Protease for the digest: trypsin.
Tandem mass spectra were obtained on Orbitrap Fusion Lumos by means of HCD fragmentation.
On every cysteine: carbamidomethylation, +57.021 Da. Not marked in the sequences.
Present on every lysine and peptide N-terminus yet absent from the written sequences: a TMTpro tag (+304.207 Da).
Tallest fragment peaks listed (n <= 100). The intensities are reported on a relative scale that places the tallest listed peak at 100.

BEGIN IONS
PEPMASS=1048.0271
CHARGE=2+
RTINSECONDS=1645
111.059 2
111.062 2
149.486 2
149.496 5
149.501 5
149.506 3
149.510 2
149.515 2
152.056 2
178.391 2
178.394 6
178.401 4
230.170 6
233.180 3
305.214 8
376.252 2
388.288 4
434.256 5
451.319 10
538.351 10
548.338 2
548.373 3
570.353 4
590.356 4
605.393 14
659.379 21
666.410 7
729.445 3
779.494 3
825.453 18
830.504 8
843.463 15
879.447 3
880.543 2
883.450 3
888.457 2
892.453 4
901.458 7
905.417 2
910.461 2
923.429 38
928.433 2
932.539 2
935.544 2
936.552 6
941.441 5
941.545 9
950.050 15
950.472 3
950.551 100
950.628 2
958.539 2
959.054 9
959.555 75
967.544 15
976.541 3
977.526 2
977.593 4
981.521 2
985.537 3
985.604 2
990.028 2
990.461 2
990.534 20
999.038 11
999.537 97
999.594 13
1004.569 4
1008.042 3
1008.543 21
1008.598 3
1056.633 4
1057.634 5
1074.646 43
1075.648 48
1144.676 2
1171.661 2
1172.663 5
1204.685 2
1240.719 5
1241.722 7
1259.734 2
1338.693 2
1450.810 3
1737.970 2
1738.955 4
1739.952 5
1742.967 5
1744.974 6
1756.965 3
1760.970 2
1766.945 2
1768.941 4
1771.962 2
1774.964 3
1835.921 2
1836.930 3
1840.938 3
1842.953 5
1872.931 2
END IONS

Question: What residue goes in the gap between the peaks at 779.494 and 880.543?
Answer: Difference 101.049, in line with threonine (T) (residue mass 101.048).

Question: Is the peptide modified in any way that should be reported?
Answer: Yes, the peptide has phosphorylation on S3 and phosphorylation on S5.

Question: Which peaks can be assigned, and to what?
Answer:
305.214 intact tag
434.256 b1
451.319 y1
538.351 y2
590.356 b2
659.379 b3-H3PO4
666.410 y3
779.494 y4
880.543 y5
923.429 b5-H3PO4
977.593 y6
999.038 prec-H3PO4²⁺
1056.633 y7-H2O
1057.634 y7-H2O+i
1074.646 y7
1075.648 y7+i
1240.719 y9-H3PO4
1241.722 y9-H3PO4+i
1338.693 y9

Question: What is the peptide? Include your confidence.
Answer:
#1 ERS[Phospho]PS[Phospho]PPTIQSK - very strong

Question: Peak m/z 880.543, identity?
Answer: m/z 880.543 is due to y5, that is, the last 5 residues (TIQSK), charge 1+.

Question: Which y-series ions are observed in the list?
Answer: y1, y2, y3, y4, y5, y6, y7 and y9.

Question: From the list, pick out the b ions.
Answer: b1 and b2.